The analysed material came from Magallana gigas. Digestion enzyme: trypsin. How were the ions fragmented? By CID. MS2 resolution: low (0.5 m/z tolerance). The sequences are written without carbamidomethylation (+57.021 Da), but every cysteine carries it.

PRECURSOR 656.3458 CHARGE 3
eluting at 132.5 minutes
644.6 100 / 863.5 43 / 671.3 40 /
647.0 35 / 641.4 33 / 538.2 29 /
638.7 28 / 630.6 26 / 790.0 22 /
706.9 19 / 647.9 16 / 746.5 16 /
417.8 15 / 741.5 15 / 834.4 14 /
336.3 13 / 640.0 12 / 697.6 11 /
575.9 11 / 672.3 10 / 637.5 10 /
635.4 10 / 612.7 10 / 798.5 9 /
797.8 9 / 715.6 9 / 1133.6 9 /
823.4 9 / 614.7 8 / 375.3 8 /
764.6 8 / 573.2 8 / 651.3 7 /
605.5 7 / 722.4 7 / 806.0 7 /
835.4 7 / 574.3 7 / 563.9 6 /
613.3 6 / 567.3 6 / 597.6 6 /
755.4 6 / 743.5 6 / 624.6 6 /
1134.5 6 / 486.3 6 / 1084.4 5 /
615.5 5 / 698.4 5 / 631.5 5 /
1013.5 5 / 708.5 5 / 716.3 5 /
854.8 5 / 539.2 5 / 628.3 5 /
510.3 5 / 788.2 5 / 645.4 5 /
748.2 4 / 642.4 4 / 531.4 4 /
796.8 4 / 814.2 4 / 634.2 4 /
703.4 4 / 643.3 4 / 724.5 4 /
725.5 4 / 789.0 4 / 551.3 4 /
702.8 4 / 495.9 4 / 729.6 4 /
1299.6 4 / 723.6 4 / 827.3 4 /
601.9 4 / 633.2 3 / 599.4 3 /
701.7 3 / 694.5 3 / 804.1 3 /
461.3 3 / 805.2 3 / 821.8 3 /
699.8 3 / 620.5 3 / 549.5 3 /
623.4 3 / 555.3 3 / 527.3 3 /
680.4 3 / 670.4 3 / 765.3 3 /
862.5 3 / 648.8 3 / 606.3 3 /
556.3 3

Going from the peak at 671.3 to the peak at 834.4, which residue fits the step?
A gap of 163.1 fits tyrosine (Y), residue mass 163.1.

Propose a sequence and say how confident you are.
ASTILSGLYAGVYPLDNGR
Confidence: 0.99

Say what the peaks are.
  671.3 y6
  630.6 b7
  417.8 y7²⁺
  741.5 y14²⁺
  834.4 y7
  336.3 y6²⁺
  640.0 b13-H2O²⁺
  697.6 b14²⁺ or y13²⁺
  672.3 y6 iso1
  612.7 y11²⁺
  797.8 y15²⁺
  1133.6 b12
  573.2 b6
  835.4 y7 iso1
  743.5 b8
  1134.5 b12 iso1
  486.3 b5
  631.5 b7 iso1
  461.3 y4

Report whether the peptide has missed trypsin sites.
No site was missed.

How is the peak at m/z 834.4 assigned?
m/z 834.4, ion y7, the last 7 residues (YPLDNGR), charge 1+.

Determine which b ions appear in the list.
b5, b6, b7, b8 and b12.

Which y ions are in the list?
y4, y6, y7, y11, y14 and y15.